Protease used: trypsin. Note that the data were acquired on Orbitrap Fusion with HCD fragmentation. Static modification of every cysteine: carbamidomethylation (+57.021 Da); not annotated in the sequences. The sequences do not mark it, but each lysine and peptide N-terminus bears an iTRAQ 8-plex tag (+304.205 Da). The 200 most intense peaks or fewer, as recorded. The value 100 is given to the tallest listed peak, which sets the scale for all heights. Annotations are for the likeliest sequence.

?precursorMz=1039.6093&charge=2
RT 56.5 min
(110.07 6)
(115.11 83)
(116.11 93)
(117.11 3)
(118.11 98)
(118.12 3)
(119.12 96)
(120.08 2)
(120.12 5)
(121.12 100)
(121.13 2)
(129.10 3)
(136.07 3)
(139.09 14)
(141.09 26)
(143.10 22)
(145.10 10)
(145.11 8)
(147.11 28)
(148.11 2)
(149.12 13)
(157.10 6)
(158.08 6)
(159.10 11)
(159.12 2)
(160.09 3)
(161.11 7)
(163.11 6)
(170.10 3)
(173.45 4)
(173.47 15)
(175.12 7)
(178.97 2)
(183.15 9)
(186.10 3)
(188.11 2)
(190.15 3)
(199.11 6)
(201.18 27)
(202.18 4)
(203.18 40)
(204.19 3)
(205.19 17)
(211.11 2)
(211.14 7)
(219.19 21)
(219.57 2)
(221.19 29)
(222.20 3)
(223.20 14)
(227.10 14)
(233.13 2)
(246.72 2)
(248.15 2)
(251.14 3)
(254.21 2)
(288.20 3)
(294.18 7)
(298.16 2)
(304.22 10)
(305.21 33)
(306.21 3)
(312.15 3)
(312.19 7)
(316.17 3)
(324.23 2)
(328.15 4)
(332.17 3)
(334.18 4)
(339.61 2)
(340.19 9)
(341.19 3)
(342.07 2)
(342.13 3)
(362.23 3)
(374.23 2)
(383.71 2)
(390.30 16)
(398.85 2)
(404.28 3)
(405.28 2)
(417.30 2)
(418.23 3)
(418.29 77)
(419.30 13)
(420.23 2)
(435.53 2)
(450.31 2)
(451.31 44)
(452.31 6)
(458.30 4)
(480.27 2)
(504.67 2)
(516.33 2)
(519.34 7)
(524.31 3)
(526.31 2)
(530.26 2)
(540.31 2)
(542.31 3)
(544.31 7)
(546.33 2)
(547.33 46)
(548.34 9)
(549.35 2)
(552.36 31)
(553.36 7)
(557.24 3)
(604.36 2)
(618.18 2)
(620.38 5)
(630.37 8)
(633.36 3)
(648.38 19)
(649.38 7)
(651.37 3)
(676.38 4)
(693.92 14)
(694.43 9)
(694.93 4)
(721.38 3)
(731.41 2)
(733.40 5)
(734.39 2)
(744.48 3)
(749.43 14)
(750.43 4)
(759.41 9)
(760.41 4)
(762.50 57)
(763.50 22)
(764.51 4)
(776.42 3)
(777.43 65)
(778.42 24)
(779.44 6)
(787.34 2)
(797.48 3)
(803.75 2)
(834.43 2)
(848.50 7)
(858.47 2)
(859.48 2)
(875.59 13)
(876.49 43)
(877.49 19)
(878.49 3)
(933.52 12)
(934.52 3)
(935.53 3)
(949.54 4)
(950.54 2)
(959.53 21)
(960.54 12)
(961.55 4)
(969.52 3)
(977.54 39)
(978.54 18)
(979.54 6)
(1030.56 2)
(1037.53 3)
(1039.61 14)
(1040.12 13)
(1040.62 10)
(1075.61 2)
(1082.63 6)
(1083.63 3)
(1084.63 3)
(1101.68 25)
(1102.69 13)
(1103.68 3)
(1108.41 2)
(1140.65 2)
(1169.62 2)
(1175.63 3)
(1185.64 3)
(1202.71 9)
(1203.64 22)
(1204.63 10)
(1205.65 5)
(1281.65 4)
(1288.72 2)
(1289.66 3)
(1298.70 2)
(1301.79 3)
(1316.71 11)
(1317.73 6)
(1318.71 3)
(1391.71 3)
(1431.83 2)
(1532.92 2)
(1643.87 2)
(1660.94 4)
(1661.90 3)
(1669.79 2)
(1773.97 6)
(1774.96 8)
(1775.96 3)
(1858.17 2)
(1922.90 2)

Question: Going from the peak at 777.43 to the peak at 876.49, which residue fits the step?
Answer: Spacing 99.06 -> valine (V), residue mass 99.07.

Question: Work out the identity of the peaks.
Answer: 451.31 y1, 552.36 y2, 762.50 y4, 875.59 y5, 1101.68 y7, 1202.71 y8, 1301.79 y9, 1660.94 y12, 418.29 b1, 547.33 b2, 648.38 b3, 777.43 b4, 876.49 b5, 977.54 b6, 1203.64 b8, 1316.71 b9, 744.48 y4-H2O, 1643.87 y12-NH3, 630.37 b3-H2O, 759.41 b4-H2O, 858.47 b5-H2O, 959.53 b6-H2O, 1185.64 b8-H2O, 1298.70 b9-H2O, 390.30 a1, 519.34 a2, 620.38 a3, 749.43 a4, 848.50 a5, 1175.63 a8, 1288.72 a9, 1039.61 parent^2, 183.15 internal LP-CO, 199.11 internal TP, 211.14 internal LP, 227.10 internal PE, 294.18 internal PIT-H2O, 312.19 internal PIT, 324.23 internal LPI, 328.15 internal TPE, 340.19 internal PEL, 651.37 internal PELPIT, 115.11 reporter, 116.11 reporter, 117.11 reporter, 118.11 reporter, 118.12 reporter, 119.12 reporter, 120.12 reporter, 121.12 reporter, 341.19 internal PEL iso1, 419.30 b1 iso1, 452.31 y1 iso1, 548.34 b2 iso1, 553.36 y2 iso1, 649.38 b3 iso1, 750.43 a4 iso1, 760.41 b4-H2O iso1, 763.50 y4 iso1, 764.51 y4 iso2, 778.42 b4 iso1, 859.48 b5-H2O iso1, 877.49 b5 iso1, 878.49 b5 iso2, 960.54 b6-H2O iso1, 961.55 b6-H2O iso2, 978.54 b6 iso1, 979.54 b6 iso2, 1040.12 parent^2 iso1, 1040.62 parent^2 iso2, 1102.69 y7 iso1

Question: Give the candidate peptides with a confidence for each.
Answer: IETEVTPELPITK
Match confidence: 0.99
Other candidates: none found

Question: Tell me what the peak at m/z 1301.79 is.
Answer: m/z 1301.79: y9, the last 9 residues (VTPELPITK), charge 1+.

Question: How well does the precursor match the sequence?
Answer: Calc. m/z 1039.6139, error -4.4 ppm.

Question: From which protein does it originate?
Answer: Cardiomyopathy-associated protein 5 (CMYA5, A0A8D0USL1), residues 1923 to 1935 (not unique: other genes encoding it, 3).